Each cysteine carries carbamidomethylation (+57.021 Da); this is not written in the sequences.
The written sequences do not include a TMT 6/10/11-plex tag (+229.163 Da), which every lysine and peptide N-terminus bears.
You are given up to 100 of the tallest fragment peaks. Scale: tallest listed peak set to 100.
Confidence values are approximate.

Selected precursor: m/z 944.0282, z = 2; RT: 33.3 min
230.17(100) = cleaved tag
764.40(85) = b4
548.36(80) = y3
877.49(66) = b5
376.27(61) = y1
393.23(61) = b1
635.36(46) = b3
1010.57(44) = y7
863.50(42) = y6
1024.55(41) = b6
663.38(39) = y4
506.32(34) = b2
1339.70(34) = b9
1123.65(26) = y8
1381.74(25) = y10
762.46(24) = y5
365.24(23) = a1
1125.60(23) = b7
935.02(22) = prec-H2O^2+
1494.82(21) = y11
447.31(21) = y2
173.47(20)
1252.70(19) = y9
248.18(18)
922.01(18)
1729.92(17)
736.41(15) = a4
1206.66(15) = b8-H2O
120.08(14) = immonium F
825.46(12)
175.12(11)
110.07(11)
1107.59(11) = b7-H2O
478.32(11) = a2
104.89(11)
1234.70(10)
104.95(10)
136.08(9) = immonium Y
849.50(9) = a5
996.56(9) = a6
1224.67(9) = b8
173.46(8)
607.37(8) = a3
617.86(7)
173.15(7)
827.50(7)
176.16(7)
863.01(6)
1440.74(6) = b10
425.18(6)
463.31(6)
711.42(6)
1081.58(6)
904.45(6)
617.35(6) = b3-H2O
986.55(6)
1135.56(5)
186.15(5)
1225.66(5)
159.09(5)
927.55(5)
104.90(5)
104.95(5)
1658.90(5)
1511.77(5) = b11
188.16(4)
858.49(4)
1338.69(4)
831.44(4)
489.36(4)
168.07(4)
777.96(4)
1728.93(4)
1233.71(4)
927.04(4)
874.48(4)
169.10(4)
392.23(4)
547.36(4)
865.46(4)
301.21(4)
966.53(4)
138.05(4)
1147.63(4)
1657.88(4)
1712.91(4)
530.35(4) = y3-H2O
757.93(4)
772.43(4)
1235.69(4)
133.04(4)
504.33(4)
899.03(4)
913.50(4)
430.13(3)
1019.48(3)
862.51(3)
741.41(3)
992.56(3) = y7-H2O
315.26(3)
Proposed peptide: YIEELFTVDTAK (prob. 0.99)
Modifications: only the fixed ones
Formula: C82[13C]8H141N15[15N]2O26
Precursor mass error: -1.3 ppm
Backbone bonds with an ion: 11 of 11
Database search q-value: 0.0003
Species: Chaetomium thermophilum
Neutral mass: 1886.042 Da

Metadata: The sample was sourced from Thermochaetoides thermophila. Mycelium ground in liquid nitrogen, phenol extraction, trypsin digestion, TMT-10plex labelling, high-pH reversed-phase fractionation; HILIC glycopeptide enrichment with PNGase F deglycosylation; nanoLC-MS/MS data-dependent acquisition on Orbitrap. Sample details: strain: CGMCC 3.17990; material: mycelium; medium: CCM medium; time: 3 days growth; temperature: 30, 50 and 55 °C mixed in one TMT set; fraction: 18. The protease here was trypsin. Fragmentation: HCD; instrument: Q Exactive Plus.